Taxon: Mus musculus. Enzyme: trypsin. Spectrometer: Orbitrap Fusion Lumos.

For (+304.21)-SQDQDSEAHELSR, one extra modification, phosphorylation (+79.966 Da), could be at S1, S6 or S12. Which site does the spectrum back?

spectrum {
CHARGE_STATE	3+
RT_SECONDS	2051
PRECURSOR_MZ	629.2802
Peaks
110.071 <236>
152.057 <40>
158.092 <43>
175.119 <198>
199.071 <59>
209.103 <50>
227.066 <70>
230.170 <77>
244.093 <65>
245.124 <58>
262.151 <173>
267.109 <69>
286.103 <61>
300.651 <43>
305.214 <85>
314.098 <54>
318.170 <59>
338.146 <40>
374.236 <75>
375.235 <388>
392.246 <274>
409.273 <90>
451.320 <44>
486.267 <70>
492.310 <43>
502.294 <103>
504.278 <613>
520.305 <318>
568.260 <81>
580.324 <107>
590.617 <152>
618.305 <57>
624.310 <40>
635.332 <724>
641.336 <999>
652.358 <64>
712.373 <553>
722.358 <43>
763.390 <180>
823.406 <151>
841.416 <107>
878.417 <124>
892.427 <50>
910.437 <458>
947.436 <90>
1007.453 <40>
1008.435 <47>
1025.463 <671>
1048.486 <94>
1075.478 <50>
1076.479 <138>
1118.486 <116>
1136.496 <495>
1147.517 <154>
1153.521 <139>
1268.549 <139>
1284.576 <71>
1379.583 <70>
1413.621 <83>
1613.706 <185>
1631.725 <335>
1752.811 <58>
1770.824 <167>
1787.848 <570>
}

Ion(s) b1 at 392.246, b2 at 520.305 and b3 at 635.332: match for S6, no match for S1. ion(s): y4 at 504.278, y5 at 641.336 and y6 at 712.373 | fits: S6 | does not fit: S12. The residue carrying it is S6: (+304.21)-SQDQDS(+79.97)EAHELSR.

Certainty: high, 99%
Identified fragments: 110.071: imm. H, 158.092: y1-17, 175.119: y1, 209.103: int AH, 244.093: int QD, 245.124: y2-17, 262.151: y2, 267.109: int HE, 305.214: intact tag, 338.146: int EAH, 375.235: y3, 392.246: b1, 486.267: y4-18, 492.310: a2, 502.294: b2-18, 504.278: y4, 520.305: b2, 618.305: b3-17, 624.310: y5-17, 635.332: b3, 641.336: y5, 712.373: y6, 763.390: b4, 823.406: y7-18, 841.416: y7, 878.417: b5, 910.437: y8-98, 947.436: b6-98, 1025.463: y9-98, 1076.479: b7-98, 1147.517: b8-98, 1153.521: y10-98, 1268.549: y11-98, 1284.576: b9-98, 1413.621: b10-98